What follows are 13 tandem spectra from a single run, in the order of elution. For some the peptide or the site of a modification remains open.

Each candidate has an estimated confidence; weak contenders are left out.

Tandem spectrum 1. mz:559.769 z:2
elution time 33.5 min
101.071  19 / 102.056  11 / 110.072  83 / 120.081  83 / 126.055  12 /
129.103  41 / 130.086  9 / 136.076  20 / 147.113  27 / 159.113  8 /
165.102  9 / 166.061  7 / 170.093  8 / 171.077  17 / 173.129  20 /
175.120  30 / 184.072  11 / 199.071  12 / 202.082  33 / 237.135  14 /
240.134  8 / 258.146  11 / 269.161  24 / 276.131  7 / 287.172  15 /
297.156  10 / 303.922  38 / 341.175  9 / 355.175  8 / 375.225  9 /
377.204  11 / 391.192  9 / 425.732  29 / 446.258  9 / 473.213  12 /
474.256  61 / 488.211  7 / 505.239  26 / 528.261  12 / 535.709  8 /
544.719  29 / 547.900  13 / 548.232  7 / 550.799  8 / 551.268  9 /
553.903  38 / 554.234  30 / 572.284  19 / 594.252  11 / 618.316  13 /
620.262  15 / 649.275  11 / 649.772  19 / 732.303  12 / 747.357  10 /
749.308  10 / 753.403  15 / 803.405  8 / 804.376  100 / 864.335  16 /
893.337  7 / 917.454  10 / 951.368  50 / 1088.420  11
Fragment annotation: 147.113 y1 +K | 375.225 y3 +VE | 618.316 y5 +N(+0.98)Q | 747.357 y6 +E | 804.376 y7 +G | 917.454 y8 +L | 202.082 b3 +GGS | 129.103 y1-18 | 130.086 y1-17 | 258.146 y2-18 | 184.072 b3-18 | 297.156 b4-18 | 101.071 Q immonium | 102.056 E immonium
Best hit: GGSLGEN(+0.98)QVEK, 80%; alternatively GGSLGENQ(+0.98)VEK, 20%
Positional isomers that this scan does not fully resolve.
Protein's organism: Mus musculus

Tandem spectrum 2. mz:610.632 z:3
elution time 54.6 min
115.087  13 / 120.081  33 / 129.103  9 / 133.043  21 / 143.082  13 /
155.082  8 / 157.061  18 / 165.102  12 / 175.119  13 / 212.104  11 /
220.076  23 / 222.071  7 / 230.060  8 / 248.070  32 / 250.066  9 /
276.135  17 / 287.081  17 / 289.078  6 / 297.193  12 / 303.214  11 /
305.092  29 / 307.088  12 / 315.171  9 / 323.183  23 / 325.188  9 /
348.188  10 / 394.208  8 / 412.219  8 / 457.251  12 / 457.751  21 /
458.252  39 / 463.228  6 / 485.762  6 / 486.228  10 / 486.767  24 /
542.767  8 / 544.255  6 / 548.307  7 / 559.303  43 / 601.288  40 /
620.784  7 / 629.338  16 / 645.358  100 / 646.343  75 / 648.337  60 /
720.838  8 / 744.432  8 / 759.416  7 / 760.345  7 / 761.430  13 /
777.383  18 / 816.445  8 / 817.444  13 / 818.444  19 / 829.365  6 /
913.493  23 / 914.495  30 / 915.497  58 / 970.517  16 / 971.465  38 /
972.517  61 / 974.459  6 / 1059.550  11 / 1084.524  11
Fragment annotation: 175.119 y1 +R | 303.214 y2 +K | 629.338 y5 +PND | 315.171 y5(2+) | 974.459 y8 +TED | 620.784 y10(2+) +HE | 720.838 y12(2+) +SI | 777.383 y13(2+) +L | 276.135 b2 +FQ | 120.081 F immonium
Best hit: FQLSIHETEDPNDKR via the M+1 peak, 80%; alternatively something unlisted, 20%

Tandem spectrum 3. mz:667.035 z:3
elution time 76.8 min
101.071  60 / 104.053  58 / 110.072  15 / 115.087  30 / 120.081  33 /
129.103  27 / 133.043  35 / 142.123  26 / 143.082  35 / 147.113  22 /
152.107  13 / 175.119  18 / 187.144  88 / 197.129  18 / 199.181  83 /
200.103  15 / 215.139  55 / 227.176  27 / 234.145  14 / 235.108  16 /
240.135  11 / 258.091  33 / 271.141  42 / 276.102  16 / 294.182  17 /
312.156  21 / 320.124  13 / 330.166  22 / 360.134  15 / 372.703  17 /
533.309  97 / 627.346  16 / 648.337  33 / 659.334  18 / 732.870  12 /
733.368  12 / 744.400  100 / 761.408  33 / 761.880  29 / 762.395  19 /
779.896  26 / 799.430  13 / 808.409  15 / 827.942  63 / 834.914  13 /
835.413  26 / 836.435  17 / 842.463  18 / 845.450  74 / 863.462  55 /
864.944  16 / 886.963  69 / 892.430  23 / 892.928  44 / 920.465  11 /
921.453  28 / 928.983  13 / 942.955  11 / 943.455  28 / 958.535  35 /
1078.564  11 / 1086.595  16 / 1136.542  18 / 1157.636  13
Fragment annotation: 147.113 y1 +K | 842.463 y7 | 779.896 y12(2+) | 836.435 y13(2+) +I | 886.963 y14(2+) +T | 227.176 b2 +LI | 1157.636 b9 | 129.103 y1-18 | 199.181 a2 | 101.071 Q immonium
Best hit: LITINQQW(+31.99)KPVEELQK, 35%; alternatively something unlisted, 65%

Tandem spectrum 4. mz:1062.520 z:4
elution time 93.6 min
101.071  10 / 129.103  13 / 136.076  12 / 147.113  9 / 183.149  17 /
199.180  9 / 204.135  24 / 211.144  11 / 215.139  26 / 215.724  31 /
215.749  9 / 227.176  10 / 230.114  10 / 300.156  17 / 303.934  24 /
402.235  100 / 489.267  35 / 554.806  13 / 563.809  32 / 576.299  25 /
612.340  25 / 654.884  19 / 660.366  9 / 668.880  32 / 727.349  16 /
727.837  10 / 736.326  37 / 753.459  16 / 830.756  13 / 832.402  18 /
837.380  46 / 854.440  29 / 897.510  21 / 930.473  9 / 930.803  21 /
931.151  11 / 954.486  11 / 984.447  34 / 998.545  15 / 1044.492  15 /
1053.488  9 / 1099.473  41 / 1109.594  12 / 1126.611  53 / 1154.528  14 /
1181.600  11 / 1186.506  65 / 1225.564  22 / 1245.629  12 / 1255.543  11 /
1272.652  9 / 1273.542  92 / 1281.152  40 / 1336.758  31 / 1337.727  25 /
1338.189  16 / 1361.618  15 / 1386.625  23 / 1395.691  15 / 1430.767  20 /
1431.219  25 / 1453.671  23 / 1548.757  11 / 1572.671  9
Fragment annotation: 147.113 y1 +K | 204.135 y2 +G | 402.235 y4 +PT | 489.267 y5 +S | 576.299 y6 +S | 736.326 y7 +C(+57.02) | 837.380 y8 +T | 984.447 y9 +F | 1099.473 y10 +D | 1186.506 y11 +S | 1273.542 y12 +S | 1386.625 y13 +L | 227.176 b2 +LL | 897.510 b8 | 998.545 b9 +T | 1126.611 b10 +Q | 563.809 b10(2+) | 612.340 b11(2+) +P | 1336.758 b12 +L | 668.880 b12(2+) | 1181.600 b22(2+) | 1245.629 b23(2+) +Q | 830.756 b23(3+) | 1281.152 b24(2+) +A | 854.440 b24(3+) | 930.473 b26(3+) +ID | 129.103 y1-18 | 1109.594 b10-17 | 554.806 b10-18(2+) | 660.366 b12-17(2+) | 199.180 a2 | 183.149 int(PL-28) | 211.144 int(PL) | 215.139 int(IT) | 230.114 int(TQ) | 300.156 int(EGI) | 101.071 Q immonium | 930.803 b26(3+) iso1
Best hit: LLEKNEGITQPLPDSPKPMGTDQAIDALSSDFTC(+57.02)SSPTGK via the M+1 peak, 85%; alternatively something unlisted, 15%
Backbone bonds with an ion: 22 of 39 | Protein's organism: Mus musculus

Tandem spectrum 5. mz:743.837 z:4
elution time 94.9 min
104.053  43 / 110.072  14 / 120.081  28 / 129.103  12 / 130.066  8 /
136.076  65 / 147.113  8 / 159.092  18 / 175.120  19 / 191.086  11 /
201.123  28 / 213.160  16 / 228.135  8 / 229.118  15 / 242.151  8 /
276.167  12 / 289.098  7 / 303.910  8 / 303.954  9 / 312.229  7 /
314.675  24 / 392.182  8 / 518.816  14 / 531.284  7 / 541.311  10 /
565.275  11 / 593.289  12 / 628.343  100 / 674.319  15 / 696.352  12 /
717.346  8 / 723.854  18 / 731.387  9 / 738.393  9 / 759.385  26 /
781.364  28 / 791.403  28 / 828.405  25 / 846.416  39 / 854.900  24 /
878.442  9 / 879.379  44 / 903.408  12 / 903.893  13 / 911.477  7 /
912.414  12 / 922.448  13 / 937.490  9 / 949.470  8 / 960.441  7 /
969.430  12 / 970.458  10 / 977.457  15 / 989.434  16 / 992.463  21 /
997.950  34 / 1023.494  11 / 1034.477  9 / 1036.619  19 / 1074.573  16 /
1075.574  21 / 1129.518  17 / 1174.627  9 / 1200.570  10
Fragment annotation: 175.120 y1 +R | 276.167 y2 +T | 593.289 y5 +TSE | 879.379 y8 +GND | 992.463 y9 +I | 1129.518 y10 +H | 1200.570 y11 +A | 674.319 y12(2+) +F | 723.854 y13(2+) +V | 781.364 y14(2+) +D | 854.900 y15(2+) +F | 912.414 y16(2+) +D | 969.430 y17(2+) +N | 997.950 y18(2+) +G | 541.311 b5 | 628.343 b6 +S | 314.675 b6(2+) | 759.385 b7 +M | 846.416 b8 +S | 977.457 b9 +M | 1034.477 b10 +G | 903.408 y16-18(2+) | 903.893 y16-17(2+) | 989.434 y18-17(2+) | 828.405 b8-18 | 960.441 b9-17 | 731.387 a7 | 104.053 M immonium | 110.072 H immonium | 120.081 F immonium
Best hit: IRVGDSMSMGNDFDVFAHIGNDTSETR via the M+1 peak, 95%
Backbone bonds with an ion: 18 of 26 | Protein's organism: Mus musculus

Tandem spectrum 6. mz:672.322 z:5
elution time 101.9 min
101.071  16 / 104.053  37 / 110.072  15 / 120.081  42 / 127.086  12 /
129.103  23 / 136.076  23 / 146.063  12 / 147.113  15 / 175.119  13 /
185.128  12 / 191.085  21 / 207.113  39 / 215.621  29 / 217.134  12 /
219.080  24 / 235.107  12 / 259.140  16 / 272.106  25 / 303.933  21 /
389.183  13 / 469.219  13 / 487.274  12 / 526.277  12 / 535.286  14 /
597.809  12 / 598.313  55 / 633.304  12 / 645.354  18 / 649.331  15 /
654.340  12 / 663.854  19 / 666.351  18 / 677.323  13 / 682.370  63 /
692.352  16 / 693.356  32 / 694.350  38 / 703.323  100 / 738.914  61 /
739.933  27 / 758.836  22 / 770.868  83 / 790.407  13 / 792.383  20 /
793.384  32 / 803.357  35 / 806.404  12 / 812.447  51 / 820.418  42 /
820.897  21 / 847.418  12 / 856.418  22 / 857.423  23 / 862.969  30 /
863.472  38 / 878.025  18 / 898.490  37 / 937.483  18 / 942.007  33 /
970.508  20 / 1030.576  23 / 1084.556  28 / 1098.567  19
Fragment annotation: 147.113 y1 +K | 535.286 y4 +GIW(+31.99) | 703.323 y12(2+) | 469.219 y12(3+) | 803.357 y14(2+) +AE | 793.384 b7 | 770.868 b13(2+) | 129.103 y1-18 | 758.836 y13-18(2+) | 389.183 int(GIW(+31.99)) | 110.072 H immonium | 120.081 F immonium
Best hit: HLNDDVVKIDFEDVIAEPEGTHSFDGIW(+31.99)K, 35%; alternatively something unlisted, 65%

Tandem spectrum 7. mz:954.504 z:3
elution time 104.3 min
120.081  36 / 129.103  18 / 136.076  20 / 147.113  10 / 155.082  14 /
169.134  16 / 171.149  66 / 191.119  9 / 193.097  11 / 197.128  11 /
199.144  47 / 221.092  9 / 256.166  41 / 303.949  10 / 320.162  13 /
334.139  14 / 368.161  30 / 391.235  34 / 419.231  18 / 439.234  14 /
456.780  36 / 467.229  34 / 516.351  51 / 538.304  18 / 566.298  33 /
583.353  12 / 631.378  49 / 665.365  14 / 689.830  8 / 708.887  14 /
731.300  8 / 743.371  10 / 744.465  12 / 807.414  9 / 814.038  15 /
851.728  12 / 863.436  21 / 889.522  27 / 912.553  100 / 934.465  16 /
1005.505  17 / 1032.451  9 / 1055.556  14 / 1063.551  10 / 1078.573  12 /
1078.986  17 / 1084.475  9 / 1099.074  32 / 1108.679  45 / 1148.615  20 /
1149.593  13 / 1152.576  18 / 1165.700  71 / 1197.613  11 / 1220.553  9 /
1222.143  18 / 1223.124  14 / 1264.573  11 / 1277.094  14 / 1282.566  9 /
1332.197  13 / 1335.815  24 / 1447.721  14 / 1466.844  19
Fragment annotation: 147.113 y1 +K | 516.351 y5 | 631.378 y6 +N(+0.98) | 744.465 y7 +I | 912.553 y9 +PA | 456.780 y9(2+) | 1108.679 y11 +PV | 1165.700 y12 +G | 583.353 y12(2+) | 1466.844 y15 +MGI | 889.522 y18(2+) +PTI | 1055.556 y21(2+) +GC(+57.02)D | 1099.074 y22(2+) +S | 1148.615 y23(2+) +V | 1222.143 y24(2+) +F | 1332.197 y26(2+) +GY | 199.144 b2 +VV | 256.166 b3 +G | 419.231 b4 +Y | 566.298 b5 +F | 665.365 b6 +V | 1084.475 b10 | 129.103 y1-18 | 1264.573 b12-18 | 171.149 a2 | 391.235 a4 | 538.304 a5 | 155.082 int(GP) | 169.134 int(PV-28) | 193.097 int(GY-28) | 197.128 int(PV) | 221.092 int(GY) | 320.162 int(VGY) | 368.161 int(GYF) | 467.229 int(VGYF) | 120.081 F immonium | 136.076 Y immonium
Best hit: VVGYFVSGC(+57.02)DPTIMGIGPVPAIN(+0.98)GALKK, 99%
Backbone bonds with an ion: 15 of 27 | Protein's organism: Mus musculus

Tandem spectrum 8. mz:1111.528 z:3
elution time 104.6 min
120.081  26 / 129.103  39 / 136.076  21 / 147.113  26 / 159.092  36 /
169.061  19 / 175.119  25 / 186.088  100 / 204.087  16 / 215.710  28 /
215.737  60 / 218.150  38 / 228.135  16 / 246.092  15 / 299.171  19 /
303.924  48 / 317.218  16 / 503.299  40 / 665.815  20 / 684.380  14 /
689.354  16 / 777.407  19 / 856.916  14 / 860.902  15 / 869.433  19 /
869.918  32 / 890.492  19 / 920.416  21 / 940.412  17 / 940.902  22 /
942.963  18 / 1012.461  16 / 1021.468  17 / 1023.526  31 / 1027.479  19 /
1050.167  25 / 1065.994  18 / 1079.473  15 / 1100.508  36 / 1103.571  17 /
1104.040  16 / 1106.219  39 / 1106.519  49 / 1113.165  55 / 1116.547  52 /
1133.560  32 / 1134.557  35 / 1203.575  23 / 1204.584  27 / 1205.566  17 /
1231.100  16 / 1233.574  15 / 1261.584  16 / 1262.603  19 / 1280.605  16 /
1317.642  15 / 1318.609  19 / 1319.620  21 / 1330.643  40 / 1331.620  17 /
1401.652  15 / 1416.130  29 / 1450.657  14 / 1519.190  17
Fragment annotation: 147.113 y1 +K | 218.150 y2 +A | 317.218 y3 +V | 503.299 y4 +W | 689.354 y6 +AD | 1116.547 y10 | 1203.575 y11 +S | 1317.642 y12 +N | 1100.508 y19(2+) | 186.088 b2 +GQ | 299.171 b3 +L | 1133.560 b10 | 1280.605 b11 +F | 869.433 b15(2+) | 942.963 b16(2+) +F | 129.103 y1-18 | 169.061 b2-17 | 1262.603 b11-18 | 860.902 b15-17(2+) | 120.081 F immonium | 159.092 W immonium | 1134.557 b10 iso1 | 1204.584 y11 iso1
Best hit: GQLSDDEKFLFVDKN(+0.98)FMNSPMAQADWVAK, 85%; alternatively GQLSDDEKFLFVDKNFMN(+0.98)SPMAQADWVAK, 10%
Positional isomers that this scan does not fully resolve.
Backbone bonds with an ion: 14 of 28 | Protein's organism: Mus musculus

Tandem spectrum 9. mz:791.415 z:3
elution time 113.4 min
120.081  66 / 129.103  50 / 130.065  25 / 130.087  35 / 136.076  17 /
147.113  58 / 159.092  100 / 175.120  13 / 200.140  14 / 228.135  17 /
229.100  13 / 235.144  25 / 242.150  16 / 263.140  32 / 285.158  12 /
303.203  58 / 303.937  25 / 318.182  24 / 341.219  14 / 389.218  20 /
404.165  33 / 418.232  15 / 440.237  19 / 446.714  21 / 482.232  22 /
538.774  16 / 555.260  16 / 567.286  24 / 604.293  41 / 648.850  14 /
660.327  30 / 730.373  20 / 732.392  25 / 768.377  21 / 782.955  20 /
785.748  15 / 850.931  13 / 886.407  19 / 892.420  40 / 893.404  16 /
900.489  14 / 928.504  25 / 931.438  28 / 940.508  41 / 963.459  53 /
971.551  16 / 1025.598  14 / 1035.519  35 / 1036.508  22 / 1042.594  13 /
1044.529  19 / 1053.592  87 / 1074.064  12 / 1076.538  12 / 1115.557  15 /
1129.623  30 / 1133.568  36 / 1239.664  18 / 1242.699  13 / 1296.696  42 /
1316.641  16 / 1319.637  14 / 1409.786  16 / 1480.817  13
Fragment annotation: 147.113 y1 +K | 303.203 y3 +GV | 418.232 y4 +D | 604.293 y6 +GE | 732.392 y7 +K | 892.420 y8 +C(+57.02) | 446.714 y8(2+) | 963.459 y9 +A | 482.232 y9(2+) | 1076.538 y10 +L | 538.774 y10(2+) | 1133.568 y11 +G | 567.286 y11(2+) | 1319.637 y12 +W | 660.327 y12(2+) | 928.504 y17(2+) | 404.165 b3 +C(+39.99)IF | 730.373 b6 +LGR | 940.508 b8 +PI | 1053.592 b9 +I | 1239.664 b10 +W | 1296.696 b11 +G | 648.850 b11(2+) | 1409.786 b12 +L | 1480.817 b13 +A | 1035.519 b18(2+) | 129.103 y1-18 | 130.087 y1-17 | 1115.557 y11-18 | 229.100 a2 | 1025.598 a9 | 242.150 int(GLA) | 318.182 int(FLG) | 120.081 F immonium | 159.092 W immonium
Best hit: C(+39.99)IFLGRPIIWGLAC(+57.02)KGEDGVK, 70%; alternatively something unlisted, 30%

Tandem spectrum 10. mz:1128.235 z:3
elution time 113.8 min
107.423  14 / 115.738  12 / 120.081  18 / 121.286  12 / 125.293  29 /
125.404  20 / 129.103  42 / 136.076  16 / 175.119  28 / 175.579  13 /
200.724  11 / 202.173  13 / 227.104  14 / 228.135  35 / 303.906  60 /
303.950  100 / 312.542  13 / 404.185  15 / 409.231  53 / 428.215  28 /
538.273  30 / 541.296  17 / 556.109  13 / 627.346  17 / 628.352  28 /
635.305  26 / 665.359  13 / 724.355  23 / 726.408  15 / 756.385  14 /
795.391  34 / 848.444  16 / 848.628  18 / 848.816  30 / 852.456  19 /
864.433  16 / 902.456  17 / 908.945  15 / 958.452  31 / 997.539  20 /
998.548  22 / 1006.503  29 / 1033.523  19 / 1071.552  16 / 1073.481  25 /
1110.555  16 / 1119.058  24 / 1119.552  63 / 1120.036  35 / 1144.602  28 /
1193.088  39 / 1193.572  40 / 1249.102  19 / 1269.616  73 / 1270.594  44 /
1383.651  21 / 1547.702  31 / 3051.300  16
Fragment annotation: 175.119 y1 +R | 409.231 y3 +PH | 538.273 y4 +E | 724.355 y5 +W | 795.391 y6 +A | 958.452 y7 +Y | 1073.481 y8 +D | 1269.616 y10 +PV | 635.305 y10(2+) | 1383.651 y11 +N | 1006.503 y17(2+) | 1119.552 y19(2+) +PE | 1193.088 y20(2+) +F | 228.135 b2 +LN | 428.215 b4 +AE | 541.296 b5 +L | 756.385 b7 +SQ | 997.539 b9 +LQ | 1144.602 b10 +F | 1110.555 y19-18(2+) | 852.456 b8-17 | 227.104 int(PE) | 120.081 F immonium | 136.076 Y immonium | 998.548 b9 iso1
Best hit: LNAELSQLQFPEPVGVIYNPVDYAWEPHR via the M+1 peak, 90%
Backbone bonds with an ion: 16 of 28 | Protein's organism: Mus musculus

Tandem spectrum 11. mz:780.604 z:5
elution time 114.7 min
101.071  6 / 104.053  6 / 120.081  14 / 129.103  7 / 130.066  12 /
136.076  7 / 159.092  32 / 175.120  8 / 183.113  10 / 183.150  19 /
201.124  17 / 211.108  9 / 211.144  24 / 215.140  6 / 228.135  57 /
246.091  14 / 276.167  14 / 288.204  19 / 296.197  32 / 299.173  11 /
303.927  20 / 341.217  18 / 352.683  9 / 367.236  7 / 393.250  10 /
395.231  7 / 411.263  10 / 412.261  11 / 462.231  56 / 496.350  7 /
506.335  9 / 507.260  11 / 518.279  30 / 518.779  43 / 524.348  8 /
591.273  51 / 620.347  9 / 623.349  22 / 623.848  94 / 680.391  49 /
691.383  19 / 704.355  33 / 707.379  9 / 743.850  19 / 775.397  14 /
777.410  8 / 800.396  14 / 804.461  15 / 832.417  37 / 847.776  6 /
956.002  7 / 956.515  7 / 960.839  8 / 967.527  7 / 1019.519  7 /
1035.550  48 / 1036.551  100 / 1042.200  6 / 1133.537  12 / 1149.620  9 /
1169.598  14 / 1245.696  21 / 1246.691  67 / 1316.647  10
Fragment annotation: 175.120 y1 +R | 276.167 y2 +T | 462.231 y4 +GE | 591.273 y5 +E | 704.355 y6 +L | 352.683 y6(2+) | 775.397 y7 +A | 832.417 y8 +G | 1133.537 y10 +DW | 228.135 b2 +LN | 341.217 b3 +L | 412.261 b4 +A | 680.391 b12(2+) | 960.839 b25(3+) | 211.108 b2-17 | 395.231 b4-17 | 299.173 int(NLA) | 101.071 Q immonium | 120.081 F immonium | 136.076 Y immonium | 159.092 W immonium
Best hit: LNLAFIANLFNKYPALHKPENQDIDWGALEGETR via the M+1 peak, 30%; alternatively LNLAFIANLFNKYPALHKPEN(+0.98)QDIDWGALEGETR, 20%; alternatively LNLAFIAN(+0.98)LFNKYPALHKPENQDIDWGALEGETR, 15%; alternatively LNLAFIANLFN(+0.98)KYPALHKPENQDIDWGALEGETR, 15%; alternatively something unlisted, 20%

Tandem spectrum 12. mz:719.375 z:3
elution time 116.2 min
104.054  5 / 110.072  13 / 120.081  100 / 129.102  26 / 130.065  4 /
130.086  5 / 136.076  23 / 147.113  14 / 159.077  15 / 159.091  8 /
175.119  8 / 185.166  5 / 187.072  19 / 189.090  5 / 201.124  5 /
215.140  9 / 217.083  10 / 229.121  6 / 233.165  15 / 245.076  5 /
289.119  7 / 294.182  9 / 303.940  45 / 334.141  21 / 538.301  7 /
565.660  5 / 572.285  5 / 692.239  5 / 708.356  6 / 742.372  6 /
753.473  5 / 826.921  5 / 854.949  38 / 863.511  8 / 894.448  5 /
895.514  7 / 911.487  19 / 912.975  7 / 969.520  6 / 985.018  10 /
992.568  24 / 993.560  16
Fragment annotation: 147.113 y1 +K | 294.182 y2 +F | 538.301 y4 +ML | 895.514 y7 +PFL | 992.568 y8 +P | 854.949 y15(2+) | 911.487 y16(2+) +L | 985.018 y17(2+) +F | 187.072 b2 +DA | 334.141 b3 +F | 129.102 y1-18 | 130.086 y1-17 | 159.077 a2 | 201.124 int(SL) | 104.054 M immonium | 120.081 F immonium
Best hit: DAFLGGC(+57.02)SLNKPPFLMLFK via the M+1 peak, 90%
Backbone bonds with an ion: 8 of 18 | Protein's organism: Mus musculus

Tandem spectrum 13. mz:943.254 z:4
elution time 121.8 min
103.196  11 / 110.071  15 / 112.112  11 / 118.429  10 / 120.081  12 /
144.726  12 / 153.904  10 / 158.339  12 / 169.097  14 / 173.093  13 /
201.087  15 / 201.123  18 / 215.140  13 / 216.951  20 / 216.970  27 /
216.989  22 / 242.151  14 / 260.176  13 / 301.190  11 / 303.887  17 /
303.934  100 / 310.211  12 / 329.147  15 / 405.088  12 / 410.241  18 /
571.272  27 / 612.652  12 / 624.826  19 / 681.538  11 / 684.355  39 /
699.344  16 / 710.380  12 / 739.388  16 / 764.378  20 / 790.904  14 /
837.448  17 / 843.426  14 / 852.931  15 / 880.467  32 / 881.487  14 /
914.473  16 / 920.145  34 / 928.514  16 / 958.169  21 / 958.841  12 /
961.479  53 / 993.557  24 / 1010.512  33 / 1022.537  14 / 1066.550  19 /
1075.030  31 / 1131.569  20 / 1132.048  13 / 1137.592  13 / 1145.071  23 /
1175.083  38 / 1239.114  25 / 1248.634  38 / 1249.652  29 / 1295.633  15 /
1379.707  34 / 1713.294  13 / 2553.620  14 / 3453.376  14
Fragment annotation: 1248.634 y10 | 624.826 y10(2+) | 852.931 y14(2+) | 1010.512 y17(2+) +VSE | 1075.030 y18(2+) +E | 1131.569 y19(2+) +L | 1175.083 y20(2+) +S | 1239.114 y21(2+) +Q | 1379.707 y24(2+) +PAL | 920.145 y24(3+) | 201.087 b2 +AE | 329.147 b3 +Q | 571.272 b5 +EL | 684.355 b6 +L | 880.467 b8-18 | 993.557 b9-18 | 173.093 a2 | 410.241 int(PALQ) | 110.071 H immonium | 120.081 F immonium
Best hit: AEQELLLTLPALQSLEVSETNQLPDQLFHNLHK via the M+1 peak, 90%
Backbone bonds with an ion: 12 of 32

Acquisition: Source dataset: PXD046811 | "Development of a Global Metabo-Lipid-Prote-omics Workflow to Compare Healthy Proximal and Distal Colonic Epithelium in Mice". Source species: Mus musculus. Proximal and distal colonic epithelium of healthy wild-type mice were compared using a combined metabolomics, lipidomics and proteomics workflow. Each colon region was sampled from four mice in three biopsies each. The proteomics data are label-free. Protease used: trypsin. Mass spectrometer Q Exactive HF-X, fragmentation HCD.